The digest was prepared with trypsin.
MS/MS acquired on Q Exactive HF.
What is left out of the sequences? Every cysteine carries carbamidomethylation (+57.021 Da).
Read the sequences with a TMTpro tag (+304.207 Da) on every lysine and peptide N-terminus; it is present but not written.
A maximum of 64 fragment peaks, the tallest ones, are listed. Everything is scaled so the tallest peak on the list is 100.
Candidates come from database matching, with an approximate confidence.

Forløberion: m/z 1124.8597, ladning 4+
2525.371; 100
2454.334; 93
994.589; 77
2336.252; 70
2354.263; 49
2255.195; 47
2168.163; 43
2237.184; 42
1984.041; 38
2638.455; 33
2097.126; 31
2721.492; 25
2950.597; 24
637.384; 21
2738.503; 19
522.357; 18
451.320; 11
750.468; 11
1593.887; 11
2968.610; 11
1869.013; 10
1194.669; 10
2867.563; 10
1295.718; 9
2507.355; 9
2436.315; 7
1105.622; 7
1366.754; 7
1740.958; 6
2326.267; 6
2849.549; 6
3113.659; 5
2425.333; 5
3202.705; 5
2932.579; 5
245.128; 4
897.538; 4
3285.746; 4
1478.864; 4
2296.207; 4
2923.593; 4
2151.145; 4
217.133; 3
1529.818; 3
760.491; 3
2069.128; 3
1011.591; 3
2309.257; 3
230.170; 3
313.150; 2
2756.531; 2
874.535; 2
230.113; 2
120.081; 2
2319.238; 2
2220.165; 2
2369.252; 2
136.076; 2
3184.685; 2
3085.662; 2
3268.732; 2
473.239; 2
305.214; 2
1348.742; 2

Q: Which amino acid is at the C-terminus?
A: Lysine, K.

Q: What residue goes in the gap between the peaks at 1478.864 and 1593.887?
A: gap=115.023; residue=aspartate (D); residue mass=115.027

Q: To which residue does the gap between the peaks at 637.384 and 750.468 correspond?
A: The interval measures 113.084 and matches leucine or isoleucine (L/I), residue mass 113.084.

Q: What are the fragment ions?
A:
mz,ion
451.32,y1
522.36,y2
637.38,y3
750.47,y4
897.54,y5
994.59,y6
1194.67,y8
1295.72,y9
1366.75,y10
1529.82,y11
1478.86,b7
1593.89,b8
1740.96,b9
1869.01,b10
1984.04,b11
2097.13,b12
2168.16,b13
2255.20,b14
2354.26,b15
2738.50,b19
1105.62,y7-H2O
1348.74,y10-H2O
2151.15,b13-NH3
2237.18,b14-H2O
2336.25,b15-H2O
2436.32,b16-NH3
2507.36,b17-NH3
2721.49,b19-NH3
2849.55,b20-NH3
2950.60,b21-NH3
3113.66,b22-NH3
3184.69,b23-NH3
3285.75,b24-NH3
2069.13,a12
2326.27,a15
217.13,internal PF-CO
230.11,internal TQ
245.13,internal PF
473.24,internal PFID
120.08,immonium F
136.08,immonium Y
305.21,tag ion

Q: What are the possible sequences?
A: VKVENHYDFQDIASVVALTQTYATAEPFIDAK
Match confidence: 99%

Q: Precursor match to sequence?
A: The mass error is 0.0 ppm, as the calculated m/z is 1124.8597.

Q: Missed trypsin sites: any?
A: 1 found, after K2.